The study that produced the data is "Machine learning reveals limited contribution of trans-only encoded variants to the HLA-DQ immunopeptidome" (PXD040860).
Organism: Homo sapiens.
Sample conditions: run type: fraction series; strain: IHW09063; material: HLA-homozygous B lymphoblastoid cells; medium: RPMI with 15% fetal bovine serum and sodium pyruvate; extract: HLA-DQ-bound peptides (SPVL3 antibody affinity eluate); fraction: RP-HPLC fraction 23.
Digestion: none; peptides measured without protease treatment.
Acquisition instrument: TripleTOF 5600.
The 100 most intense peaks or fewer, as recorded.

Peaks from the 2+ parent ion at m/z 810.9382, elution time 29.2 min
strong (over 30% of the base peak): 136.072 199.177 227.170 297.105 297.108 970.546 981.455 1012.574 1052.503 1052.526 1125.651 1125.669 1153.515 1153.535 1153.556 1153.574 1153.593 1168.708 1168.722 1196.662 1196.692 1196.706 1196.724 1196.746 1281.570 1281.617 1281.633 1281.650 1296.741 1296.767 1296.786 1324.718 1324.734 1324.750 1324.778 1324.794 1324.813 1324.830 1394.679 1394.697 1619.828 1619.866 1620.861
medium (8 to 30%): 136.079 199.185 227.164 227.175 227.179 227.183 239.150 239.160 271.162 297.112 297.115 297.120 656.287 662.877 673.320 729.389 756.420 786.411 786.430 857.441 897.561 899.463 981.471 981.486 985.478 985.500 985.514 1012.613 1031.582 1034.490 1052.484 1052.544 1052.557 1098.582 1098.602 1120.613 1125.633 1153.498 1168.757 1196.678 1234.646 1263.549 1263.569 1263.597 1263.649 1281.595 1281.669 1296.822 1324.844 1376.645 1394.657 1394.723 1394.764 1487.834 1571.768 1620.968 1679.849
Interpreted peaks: immonium Y 136.079, a2 199.177, b2 227.175, y2 297.108, b12^2 662.877, b8 897.561, y8 981.471, b9 1012.574, y9-H2O 1034.490, y9 1052.503, b10 1125.669, y10 1153.556, a11 1168.708, b11 1196.706, y11-H2O 1263.597, y11 1281.617, a12 1296.767, b12 1324.750, y12 1394.697, b13 1487.834, precursor 1620.861
Proposed peptide: LLIQTATRDLAQYD
Confidence in the match: 99%
Modified residues: none
Formula: C71H117N19O24
Monoisotopic mass: 1619.8519 Da
Precursor mass error: +6.1 ppm
Intensity explained: 27%
Source protein: Nucleobindin-1 (NUCB1, Q02818)
Protein positions: 156-169
Residues the ladder does not order: T7-R8